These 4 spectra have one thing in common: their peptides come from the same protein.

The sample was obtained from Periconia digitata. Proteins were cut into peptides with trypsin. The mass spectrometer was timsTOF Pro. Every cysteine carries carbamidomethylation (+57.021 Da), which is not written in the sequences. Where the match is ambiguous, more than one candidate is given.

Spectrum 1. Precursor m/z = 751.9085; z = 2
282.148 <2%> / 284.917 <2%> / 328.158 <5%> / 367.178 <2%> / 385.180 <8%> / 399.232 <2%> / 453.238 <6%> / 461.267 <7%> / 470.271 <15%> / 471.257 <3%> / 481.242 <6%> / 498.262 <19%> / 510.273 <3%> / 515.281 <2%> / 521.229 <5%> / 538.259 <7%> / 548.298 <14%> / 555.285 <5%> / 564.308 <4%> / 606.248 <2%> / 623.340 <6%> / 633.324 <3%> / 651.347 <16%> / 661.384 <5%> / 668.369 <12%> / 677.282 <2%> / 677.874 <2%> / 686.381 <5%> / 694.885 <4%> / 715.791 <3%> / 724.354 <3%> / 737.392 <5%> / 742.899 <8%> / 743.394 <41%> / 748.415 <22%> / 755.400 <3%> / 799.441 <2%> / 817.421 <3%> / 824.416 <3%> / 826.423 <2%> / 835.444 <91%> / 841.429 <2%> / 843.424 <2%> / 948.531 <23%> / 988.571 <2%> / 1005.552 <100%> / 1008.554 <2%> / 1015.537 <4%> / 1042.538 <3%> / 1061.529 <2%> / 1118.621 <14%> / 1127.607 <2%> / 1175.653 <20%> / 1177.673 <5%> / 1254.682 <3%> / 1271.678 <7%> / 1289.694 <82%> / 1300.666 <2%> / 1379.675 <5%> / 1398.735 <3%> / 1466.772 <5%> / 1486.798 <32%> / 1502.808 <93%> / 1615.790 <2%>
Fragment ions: y4 (461.267), y5 +S (548.298), y6 +I (661.384), y7 +S (748.415), y8 +S (835.444), y9 +L (948.531), y10 +G (1005.552), y11 +L (1118.621), y12 +G (1175.653), y13 +N (1289.694), y14++ +V (694.885), b3 +NVN (328.158), b4 +G (385.180), b5 +L (498.262), b6 +G (555.285), b7 +L (668.369), b8 +S (755.400), b11 +SIS (1042.538), y13-H2O (1271.678), y14-NH3++ (686.381), b5-NH3 (481.242), b6-NH3 (538.259), b7-NH3 (651.347), b8-H2O (737.392), b9-H2O (824.416), a5 (470.271), parent-H2O++ (742.899), parent-NH3++ (743.394), parent (1502.808)
Top candidate: NVNGLGLSSISSQVK
Probability: 99%
Other possibilities: none

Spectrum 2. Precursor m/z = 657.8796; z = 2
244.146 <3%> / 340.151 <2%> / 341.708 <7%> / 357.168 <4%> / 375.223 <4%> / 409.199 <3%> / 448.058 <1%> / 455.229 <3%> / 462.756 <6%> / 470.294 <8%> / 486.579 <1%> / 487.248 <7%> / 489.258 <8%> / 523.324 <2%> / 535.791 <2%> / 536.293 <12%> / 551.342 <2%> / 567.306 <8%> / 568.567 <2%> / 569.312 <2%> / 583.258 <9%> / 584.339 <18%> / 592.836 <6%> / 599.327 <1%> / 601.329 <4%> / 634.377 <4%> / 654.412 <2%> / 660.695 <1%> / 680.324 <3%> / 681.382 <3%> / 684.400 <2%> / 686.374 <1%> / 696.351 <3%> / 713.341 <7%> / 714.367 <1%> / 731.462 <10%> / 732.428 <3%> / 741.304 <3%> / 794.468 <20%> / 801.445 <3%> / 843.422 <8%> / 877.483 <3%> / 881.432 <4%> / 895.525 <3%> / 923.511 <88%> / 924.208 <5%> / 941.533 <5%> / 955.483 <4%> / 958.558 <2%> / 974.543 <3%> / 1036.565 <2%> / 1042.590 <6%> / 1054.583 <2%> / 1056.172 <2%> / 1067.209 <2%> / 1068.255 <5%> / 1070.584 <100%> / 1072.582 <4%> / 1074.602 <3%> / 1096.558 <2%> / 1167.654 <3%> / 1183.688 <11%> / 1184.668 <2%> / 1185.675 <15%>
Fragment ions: y5 (634.377), b4 (470.294), b5 +N (584.339), b6 +P (681.382), b7 +L (794.468), b8 +E (923.511), b9 +F (1070.584), b9++ (535.791), b10 +L (1183.688), b5-NH3 (567.306), a9 (1042.590), int(PLEF) (487.248)
Top candidate: KVIENPLEFLL
Probability: 99%
Other possibilities: none

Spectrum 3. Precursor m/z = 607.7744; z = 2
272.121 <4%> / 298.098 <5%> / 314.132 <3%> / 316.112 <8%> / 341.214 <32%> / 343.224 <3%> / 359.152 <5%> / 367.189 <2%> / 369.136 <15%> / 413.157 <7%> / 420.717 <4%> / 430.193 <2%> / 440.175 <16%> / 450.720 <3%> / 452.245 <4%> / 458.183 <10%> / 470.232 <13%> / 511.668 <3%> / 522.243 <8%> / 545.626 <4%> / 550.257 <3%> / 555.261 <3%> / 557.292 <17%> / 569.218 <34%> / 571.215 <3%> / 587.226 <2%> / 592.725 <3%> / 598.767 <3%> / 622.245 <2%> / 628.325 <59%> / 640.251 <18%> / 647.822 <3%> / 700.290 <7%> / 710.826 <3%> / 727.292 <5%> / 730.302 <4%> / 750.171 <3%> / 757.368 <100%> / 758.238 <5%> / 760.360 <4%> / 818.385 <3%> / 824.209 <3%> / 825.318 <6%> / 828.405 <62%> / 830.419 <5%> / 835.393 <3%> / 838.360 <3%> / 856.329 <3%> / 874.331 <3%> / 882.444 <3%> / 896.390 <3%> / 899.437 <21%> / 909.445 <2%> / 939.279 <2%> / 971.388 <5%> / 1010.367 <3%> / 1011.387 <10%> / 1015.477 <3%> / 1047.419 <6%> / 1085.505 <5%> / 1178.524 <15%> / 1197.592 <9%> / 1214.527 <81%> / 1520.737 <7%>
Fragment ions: y3 +PPK (341.214), y5 +SE (557.292), y6 +A (628.325), y7 +E (757.368), y8 +A (828.405), y9 +A (899.437), y11 +GE (1085.505), b3 +EGE (316.112), b5 +AA (458.183), b6 +E (587.226), b9 +ASE (874.331), b10 +P (971.388), y4-H2O (452.245), b3-H2O (298.098), b4-H2O (369.136), b5-H2O (440.175), b6-H2O (569.218), b7-H2O (640.251), b8-H2O (727.292), b9-H2O (856.329), a5 (430.193), parent-H2O++ (598.767), int(EAA) (272.121), int(SEP) (314.132), int(AEAS) (359.152)
Top candidate: EGEAAEASEPPK
Probability: 99%
Other possibilities: none

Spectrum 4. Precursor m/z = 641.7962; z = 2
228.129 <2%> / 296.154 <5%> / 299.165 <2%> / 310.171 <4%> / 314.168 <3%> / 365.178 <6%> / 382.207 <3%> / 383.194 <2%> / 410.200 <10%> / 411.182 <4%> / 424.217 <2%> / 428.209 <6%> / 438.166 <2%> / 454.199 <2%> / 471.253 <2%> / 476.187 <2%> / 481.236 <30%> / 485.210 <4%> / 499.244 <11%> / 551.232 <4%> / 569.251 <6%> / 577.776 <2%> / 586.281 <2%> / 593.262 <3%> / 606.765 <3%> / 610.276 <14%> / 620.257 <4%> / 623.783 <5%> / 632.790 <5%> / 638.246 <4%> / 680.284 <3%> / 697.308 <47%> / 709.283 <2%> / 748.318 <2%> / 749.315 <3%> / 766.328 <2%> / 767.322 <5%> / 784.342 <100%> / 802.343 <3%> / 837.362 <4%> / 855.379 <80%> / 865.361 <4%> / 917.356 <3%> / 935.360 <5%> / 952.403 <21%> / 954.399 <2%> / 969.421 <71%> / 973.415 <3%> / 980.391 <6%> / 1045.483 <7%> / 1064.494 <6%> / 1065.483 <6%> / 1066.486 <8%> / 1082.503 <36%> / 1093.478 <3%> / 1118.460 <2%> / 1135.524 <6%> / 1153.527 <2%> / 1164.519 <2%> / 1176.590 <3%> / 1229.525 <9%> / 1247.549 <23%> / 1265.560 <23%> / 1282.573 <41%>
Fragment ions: y2 +YK (310.171), y3 +N (424.217), y4 +G (481.236), y5 +E (610.276), y6 +S (697.308), y7 +S (784.342), y8 +A (855.379), y9 +N (969.421), y9++ (485.210), y10 +L (1082.503), y11 +A (1153.527), b3 +EAL (314.168), b4 +N (428.209), b5 +A (499.244), b6 +S (586.281), b8 +SE (802.343), b10 +GN (973.415), y5-NH3 (593.262), y6-NH3 (680.284), y7-H2O (766.328), y7-NH3 (767.322), y8-H2O (837.362), y9-NH3 (952.403), y10-H2O (1064.494), y10-NH3 (1065.483), y11-H2O (1135.524), b3-H2O (296.154), b4-H2O (410.200), b4-NH3 (411.182), b6-NH3 (569.251), b11-H2O (1118.460), a5 (471.253), parent-H2O++ (632.790), parent (1282.573), y10-NH3 M+1 (1066.486)
Top candidate: EALNASSEGNYK
Probability: 99%
Other possibilities: none

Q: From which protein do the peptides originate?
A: Acetyltransferase component of pyruvate dehydrogenase complex (PDIGIT_LOCUS283, A0A9W4U2Q0).

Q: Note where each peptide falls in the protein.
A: EGEAAEASEPPK (156-167), EALNASSEGNYK (296-307), NVNGLGLSSISSQVK (366-380), KVIENPLEFLL (480-490).

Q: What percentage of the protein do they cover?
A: Out of 490 residues, 50; that is 10%.